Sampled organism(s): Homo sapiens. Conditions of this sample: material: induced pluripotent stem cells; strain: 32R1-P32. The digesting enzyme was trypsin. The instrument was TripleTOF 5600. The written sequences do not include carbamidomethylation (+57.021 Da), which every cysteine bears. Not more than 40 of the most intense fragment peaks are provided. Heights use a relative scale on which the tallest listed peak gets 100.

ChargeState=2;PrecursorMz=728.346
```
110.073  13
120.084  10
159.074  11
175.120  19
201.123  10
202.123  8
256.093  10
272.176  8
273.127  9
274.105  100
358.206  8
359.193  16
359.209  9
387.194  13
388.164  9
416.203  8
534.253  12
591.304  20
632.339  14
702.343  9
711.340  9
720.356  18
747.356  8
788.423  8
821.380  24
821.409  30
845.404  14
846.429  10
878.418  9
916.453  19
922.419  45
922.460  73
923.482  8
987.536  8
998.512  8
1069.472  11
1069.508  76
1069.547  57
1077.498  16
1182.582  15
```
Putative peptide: TGDIFTTETSIDR
Probability correct: 0.99
Elemental formula: C61H98N16O25 | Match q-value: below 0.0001 | Source protein: Protocadherin-1 (PCDH1, Q08174) | Protein positions: 105-117 | Protein's organism: Homo sapiens
Annotation:
```
110.073  13 (n/a)
120.084  10 (n/a)
159.074  11 (b2)
175.120  19 (y1)
201.123  10 (internal-SI)
202.123  8 (n/a)
256.093  10 (b3-H2O)
272.176  8 (n/a)
273.127  9 (n/a)
274.105  100 (b3)
358.206  8 (n/a)
359.193  16 (a4)
359.209  9 (n/a)
387.194  13 (b4)
388.164  9 (n/a)
416.203  8 (n/a)
534.253  12 (b5)
591.304  20 (y5)
632.339  14 (n/a)
702.343  9 (y6-H2O)
711.340  9 (n/a)
720.356  18 (y6)
747.356  8 (n/a)
788.423  8 (n/a)
821.380  24 (n/a)
821.409  30 (y7)
845.404  14 (n/a)
846.429  10 (n/a)
878.418  9 (n/a)
916.453  19 (n/a)
922.419  45 (n/a)
922.460  73 (y8)
923.482  8 (n/a)
987.536  8 (n/a)
998.512  8 (n/a)
1069.472  11 (n/a)
1069.508  76 (y9)
1069.547  57 (n/a)
1077.498  16 (n/a)
1182.582  15 (y10)
```